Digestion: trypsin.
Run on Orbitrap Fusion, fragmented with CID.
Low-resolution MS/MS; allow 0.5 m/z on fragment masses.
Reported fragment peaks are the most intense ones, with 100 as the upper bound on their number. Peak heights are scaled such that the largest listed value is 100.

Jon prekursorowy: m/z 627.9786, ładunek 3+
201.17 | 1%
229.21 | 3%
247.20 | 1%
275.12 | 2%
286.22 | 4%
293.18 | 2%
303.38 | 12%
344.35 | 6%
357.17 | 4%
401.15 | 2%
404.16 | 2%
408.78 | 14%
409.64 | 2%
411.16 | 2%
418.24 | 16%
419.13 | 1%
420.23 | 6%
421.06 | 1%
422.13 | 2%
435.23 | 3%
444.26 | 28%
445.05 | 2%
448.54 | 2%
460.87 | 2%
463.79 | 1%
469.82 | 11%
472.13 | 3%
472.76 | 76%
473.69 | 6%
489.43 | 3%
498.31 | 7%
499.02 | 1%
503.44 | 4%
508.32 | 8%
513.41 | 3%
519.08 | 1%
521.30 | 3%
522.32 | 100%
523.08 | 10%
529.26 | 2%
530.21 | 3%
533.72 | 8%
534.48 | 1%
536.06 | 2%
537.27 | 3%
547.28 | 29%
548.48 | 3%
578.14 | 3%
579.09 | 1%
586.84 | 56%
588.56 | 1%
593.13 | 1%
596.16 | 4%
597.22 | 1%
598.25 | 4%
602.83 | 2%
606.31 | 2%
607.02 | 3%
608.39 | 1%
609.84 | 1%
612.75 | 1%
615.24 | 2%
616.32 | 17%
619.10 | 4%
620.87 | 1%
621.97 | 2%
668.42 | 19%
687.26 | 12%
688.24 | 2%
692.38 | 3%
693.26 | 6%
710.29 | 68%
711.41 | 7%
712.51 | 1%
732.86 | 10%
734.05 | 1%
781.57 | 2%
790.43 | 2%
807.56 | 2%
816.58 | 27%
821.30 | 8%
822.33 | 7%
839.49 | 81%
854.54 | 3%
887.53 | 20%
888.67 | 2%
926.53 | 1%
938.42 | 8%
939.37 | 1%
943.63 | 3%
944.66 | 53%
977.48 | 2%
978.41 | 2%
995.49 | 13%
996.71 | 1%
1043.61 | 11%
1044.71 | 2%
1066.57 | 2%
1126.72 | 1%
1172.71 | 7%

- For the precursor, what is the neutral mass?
  1880.914 Da, where the mass equals 3 times (m/z − 1.00728).

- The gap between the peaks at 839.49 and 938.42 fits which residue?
  The distance between the peaks is 98.93, which fits the residue mass of valine (V), 99.07.

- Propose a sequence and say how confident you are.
  [+229.1629]-LC[+57.0215]LAEAGVEYEDQR
Probability correct: 0.99

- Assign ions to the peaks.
  y2 303.38
y3 418.24
y4 547.28
y5 710.29
y6 839.49
y6++ 420.23
y7 938.42
y7++ 469.82
y8 995.49
y8++ 498.31
y9++ 533.72
b2 503.44
b3 616.32
b4 687.26
b5 816.58
b5++ 408.78
b6 887.53
b6++ 444.26
b7 944.66
b7++ 472.76
b8 1043.61
b8++ 522.32
b9 1172.71
b9++ 586.84
b10++ 668.42
b11++ 732.86
b12++ 790.43
b13++ 854.54
y2-NH3 286.22
y4-H2O 529.26
y4-NH3 530.21
y5-H2O 692.38
y6-H2O 821.30
y3 iso1 419.13
b4 iso1 688.24
y5 iso1 711.41
b6 iso1 888.67
y7 iso1 939.37
b8 iso1 1044.71

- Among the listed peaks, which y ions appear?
  y2, y3, y4, y5, y6, y7, y8 and y9.

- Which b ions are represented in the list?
  b2, b3, b4, b5, b6, b7, b8, b9, b10, b11, b12 and b13.

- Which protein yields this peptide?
  Glutathione S-transferase (PAPYR_4971, A0ABQ8UN82), residues 390 to 403.

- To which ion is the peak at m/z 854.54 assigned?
  Peak at m/z 854.54, assigned b13++: the first 13 residues (LCLAEAGVEYEDQ), charge 2+.